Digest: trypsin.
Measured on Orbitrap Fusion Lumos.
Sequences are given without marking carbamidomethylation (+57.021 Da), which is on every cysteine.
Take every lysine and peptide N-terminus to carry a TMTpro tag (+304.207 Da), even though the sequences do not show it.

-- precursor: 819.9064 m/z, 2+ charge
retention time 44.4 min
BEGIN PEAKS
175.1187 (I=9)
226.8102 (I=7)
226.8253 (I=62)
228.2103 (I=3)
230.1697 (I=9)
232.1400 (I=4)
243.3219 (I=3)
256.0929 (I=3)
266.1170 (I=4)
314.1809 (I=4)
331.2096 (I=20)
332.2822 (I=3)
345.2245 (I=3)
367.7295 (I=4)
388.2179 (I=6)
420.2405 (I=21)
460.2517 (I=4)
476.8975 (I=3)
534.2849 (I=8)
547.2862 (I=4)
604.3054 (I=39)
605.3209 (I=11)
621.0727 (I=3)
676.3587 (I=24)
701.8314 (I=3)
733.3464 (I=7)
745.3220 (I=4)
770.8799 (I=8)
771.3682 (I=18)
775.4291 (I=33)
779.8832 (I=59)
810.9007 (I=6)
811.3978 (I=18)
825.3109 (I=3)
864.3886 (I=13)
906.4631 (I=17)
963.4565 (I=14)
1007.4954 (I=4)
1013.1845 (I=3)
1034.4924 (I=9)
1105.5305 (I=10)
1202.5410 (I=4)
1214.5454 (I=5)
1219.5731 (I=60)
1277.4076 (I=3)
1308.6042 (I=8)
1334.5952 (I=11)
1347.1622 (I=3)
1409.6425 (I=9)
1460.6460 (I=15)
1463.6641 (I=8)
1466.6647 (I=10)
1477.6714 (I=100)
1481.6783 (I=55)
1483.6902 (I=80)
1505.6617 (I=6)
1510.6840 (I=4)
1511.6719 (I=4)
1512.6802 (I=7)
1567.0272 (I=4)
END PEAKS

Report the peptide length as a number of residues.
Its length is 13 residues.

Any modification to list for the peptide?
Negative.

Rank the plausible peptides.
{"DNAAVMEGSEVGR": 0.99}

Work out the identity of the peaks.
175.1187 y(1), 232.1400 y(2), 331.2096 y(3), 460.2517 y(4), 547.2862 y(5), 604.3054 y(6), 733.3464 y(7), 864.3886 y(8), 963.4565 y(9), 1034.4924 y(10), 1105.5305 y(11), 1219.5731 y(12), 420.2405 b(1), 534.2849 b(2), 605.3209 b(3), 676.3587 b(4), 775.4291 b(5), 906.4631 b(6), 1308.6042 b(10), 314.1809 y(3)-NH3, 1202.5410 y(12)-NH3, 810.9007 p-H2O^2+, 811.3978 p-NH3^2+